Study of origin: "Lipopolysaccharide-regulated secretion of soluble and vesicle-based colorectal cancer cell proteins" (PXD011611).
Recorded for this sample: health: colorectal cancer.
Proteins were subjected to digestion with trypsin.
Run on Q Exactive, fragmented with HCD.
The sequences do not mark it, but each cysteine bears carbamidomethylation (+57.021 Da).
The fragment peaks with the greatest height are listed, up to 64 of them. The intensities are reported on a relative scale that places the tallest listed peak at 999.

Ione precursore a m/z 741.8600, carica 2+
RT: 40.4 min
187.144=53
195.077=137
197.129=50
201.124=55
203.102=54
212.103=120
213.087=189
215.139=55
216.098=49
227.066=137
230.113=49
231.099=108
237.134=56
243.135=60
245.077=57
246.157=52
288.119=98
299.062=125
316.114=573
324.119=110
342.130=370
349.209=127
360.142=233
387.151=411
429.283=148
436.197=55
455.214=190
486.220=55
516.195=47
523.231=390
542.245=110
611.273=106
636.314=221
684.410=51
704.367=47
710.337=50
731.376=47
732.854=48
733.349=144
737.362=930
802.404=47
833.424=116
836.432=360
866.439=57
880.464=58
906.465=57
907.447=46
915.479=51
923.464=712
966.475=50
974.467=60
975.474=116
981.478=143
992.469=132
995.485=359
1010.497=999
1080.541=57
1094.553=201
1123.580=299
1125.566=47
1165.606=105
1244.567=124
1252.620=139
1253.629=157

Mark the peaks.
m/z 436.197: y(3) +TCR
m/z 523.231: y(4) +S
m/z 636.314: y(5) +L
m/z 737.362: y(6) +T
m/z 836.432: y(7) +V
m/z 923.464: y(8) +S
m/z 1010.497: y(9) +S
m/z 1123.580: y(10) +L
m/z 1252.620: y(11) +E
m/z 231.099: b(2) +ET
m/z 360.142: b(3) +E
m/z 213.087: b(2)-H2O
m/z 342.130: b(3)-H2O
m/z 455.214: b(4)-H2O
m/z 542.245: b(5)-H2O
m/z 203.102: a(2)
m/z 732.854: precursor-H2O^2
m/z 733.349: precursor-NH3^2
m/z 187.144: int. TL-CO
m/z 197.129: int. TL-H2O
m/z 201.124: int. LS
m/z 215.139: int. TL
m/z 243.135: int. EL
m/z 1253.629: y(11) isotope

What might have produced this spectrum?
ETELSSVTLSTCR
Reliability: confident, 99%

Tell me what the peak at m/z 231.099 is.
The annotation at m/z 231.099 is b(2), which stands for the first 2 residues (ET), charge 1+.